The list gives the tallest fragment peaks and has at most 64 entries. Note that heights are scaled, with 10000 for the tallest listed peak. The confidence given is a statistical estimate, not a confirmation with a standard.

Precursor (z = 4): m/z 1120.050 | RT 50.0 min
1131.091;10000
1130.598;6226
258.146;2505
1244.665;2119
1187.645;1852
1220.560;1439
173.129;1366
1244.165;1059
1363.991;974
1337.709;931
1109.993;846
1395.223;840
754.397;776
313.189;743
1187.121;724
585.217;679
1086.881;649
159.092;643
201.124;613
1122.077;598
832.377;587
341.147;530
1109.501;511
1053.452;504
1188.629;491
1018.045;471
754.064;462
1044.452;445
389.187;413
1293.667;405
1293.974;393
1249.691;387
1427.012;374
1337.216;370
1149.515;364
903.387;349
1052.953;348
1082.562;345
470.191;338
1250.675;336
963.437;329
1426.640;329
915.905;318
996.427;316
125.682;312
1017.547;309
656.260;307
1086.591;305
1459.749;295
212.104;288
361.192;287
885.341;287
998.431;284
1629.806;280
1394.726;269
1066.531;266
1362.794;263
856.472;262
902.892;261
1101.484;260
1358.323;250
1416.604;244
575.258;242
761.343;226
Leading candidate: SLGMPNPHEWAPDQEDWNLPENWEEILYNGLKERLEK
Conf.: 0.90
Also possible: none
Mods: none
Monoisotopic mass: 4476.1121 Da
Matched intensity: 77%
Protein: Reductase, iron-sulfur binding subunit, putative (DVU_1289, Q72CJ4)
Protein positions: 45-81
Taxon: Nitratidesulfovibrio vulgaris
Observed mass: 4476.171 Da
Order not fixed by the main ion series: S1-L2, P5-E9, P12-E15, P20-E21, N22-I26, Y28-K37
Fragment ions: y10 1249.691, y11 +L 1362.794, y16 2+ 1017.547, y18 2+ +PE 1130.598, y18 3+ 754.064, y19 2+ +L 1187.121, y20 2+ +N 1244.165, y21 2+ +W 1337.216, y22 2+ +D 1394.726, b2 +SL 201.124, b3 +G 258.146, b4 +M 389.187, b9 963.437, b10 +W 1149.515, b10 2+ 575.258, b11 +A 1220.560, b16 2+ 902.892, b18 2+ +WN 1052.953, b19 2+ +L 1109.501, y18-NH3 2+ 1122.077, b18-NH3 2+ 1044.452, a2 173.129, a4 361.192, int PDQ 341.147, int PDQE 470.191, int PDQED 585.217, int PNPHEW 761.343, imm(W) 159.092, y18 3+ isotope 754.397, b16 2+ isotope 903.387, y16 2+ isotope 1018.045, b18 2+ isotope 1053.452, b19 2+ isotope 1109.993, y18 2+ isotope 1131.091, y20 2+ isotope 1244.665, y21 2+ isotope 1337.709, y22 2+ isotope 1395.223

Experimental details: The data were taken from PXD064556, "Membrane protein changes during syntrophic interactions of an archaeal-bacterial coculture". Species in the dataset: Nitratidesulfovibrio vulgaris str. Hildenborough and Methanococcus maripaludis S2. Sample details: material: whole cells; medium: CCMA medium, anaerobic, 37 °C; time: stationary phase. The enzyme used for digestion was trypsin. Instrument used: Orbitrap Exploris 480. Fragmentation used: HCD.